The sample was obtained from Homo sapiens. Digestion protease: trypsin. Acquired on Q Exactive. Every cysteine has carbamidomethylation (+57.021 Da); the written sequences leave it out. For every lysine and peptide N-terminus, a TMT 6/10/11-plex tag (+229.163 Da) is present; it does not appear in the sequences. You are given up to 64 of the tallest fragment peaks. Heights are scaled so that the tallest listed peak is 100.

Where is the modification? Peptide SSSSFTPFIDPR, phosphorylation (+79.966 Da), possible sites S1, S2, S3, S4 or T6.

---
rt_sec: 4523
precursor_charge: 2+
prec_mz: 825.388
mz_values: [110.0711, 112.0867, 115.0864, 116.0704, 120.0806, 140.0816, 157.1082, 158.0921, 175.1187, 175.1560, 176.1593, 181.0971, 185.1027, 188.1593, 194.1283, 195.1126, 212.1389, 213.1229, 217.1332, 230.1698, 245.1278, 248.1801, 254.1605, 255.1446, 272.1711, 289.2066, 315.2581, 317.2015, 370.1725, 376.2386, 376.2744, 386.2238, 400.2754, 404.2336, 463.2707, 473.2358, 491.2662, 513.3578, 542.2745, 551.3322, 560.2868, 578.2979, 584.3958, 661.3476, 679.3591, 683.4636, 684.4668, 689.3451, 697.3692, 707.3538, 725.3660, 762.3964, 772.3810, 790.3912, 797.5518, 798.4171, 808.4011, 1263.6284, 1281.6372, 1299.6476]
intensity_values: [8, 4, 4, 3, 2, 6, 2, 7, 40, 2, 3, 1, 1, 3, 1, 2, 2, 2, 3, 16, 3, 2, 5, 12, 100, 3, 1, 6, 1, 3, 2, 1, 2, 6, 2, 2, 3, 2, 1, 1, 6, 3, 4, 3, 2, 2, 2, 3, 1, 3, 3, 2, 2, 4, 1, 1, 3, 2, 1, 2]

The site is T6: SSSSFT[Phospho]PFIDPR. Modification at T6 explains b(4) at 578.2979 and b(5) at 725.3660; modification at S4 does not. b(3) at 491.2662, b(4) at 578.2979 and b(5) at 725.3660 will fit T6 but will not fit S3. Evidence: b(2) at 404.2336, b(3) at 491.2662 and b(4) at 578.2979. Fits T6. Does not fit S2.

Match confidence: probable, 90%
Peak annotations: 175.1187 = y(1) | 272.1711 = y(2) | 317.2015 = b(1) | 404.2336 = b(2) | 491.2662 = b(3) | 578.2979 = b(4) | 725.3660 = b(5) | 157.1082 = y(1)-18 | 158.0921 = y(1)-17 | 254.1605 = y(2)-18 | 255.1446 = y(2)-17 | 370.1725 = y(3)-17 | 386.2238 = b(2)-18 | 560.2868 = b(4)-18 | 707.3538 = b(5)-18 | 808.4011 = b(6)-98 | 289.2066 = a(1) | 376.2386 = a(2) | 463.2707 = a(3) | 697.3692 = a(5) | 217.1332 = internal-PF-28 | 245.1278 = internal-PF | 473.2358 = internal-PFID | 112.0867 = Imm-R-17 | 120.0806 = Imm-F | 230.1698 = cleaved tag